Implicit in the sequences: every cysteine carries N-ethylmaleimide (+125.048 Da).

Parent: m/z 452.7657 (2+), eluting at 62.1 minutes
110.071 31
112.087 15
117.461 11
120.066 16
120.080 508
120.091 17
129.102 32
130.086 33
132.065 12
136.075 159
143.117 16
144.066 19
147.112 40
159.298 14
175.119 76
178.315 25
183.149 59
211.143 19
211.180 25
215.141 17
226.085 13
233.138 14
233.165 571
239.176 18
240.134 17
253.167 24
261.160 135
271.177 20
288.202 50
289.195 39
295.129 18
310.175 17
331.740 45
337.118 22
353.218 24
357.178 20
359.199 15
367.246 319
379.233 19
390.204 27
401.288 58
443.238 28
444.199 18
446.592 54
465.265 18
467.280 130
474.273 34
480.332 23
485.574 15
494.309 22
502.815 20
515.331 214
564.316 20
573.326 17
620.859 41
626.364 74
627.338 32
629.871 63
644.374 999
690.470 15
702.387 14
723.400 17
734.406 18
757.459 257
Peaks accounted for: 112.087 Imm-R-NH3; 120.080 Imm-F; 175.119 y1; 233.165 a2; 261.160 b2; 271.177 y2-NH3; 288.202 y2; 357.178 int LEN; 379.233 y6^2+; 390.204 b3; 401.288 y3; 515.331 y4; 626.364 y5-H2O; 644.374 y5; 757.459 y6
Candidate peptides:
1. FLENIIR: confident, 99%
PTMs: none
Calculated mass: 903.5178 Da
Bond coverage: 6 of 6
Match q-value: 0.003
Measured neutral mass: 903.517 Da
Order not shown by the fragments: none

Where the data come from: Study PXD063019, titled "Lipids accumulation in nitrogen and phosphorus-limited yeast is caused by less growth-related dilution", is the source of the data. Organisms in this study: Yarrowia lipolytica and Rhodotorula toruloides. The sample: strain: IFO0880; material: cells; method: label-free data-dependent acquisition, Orbitrap Fusion Lumos. Protease: trypsin. For these spectra the fragmentation method was HCD.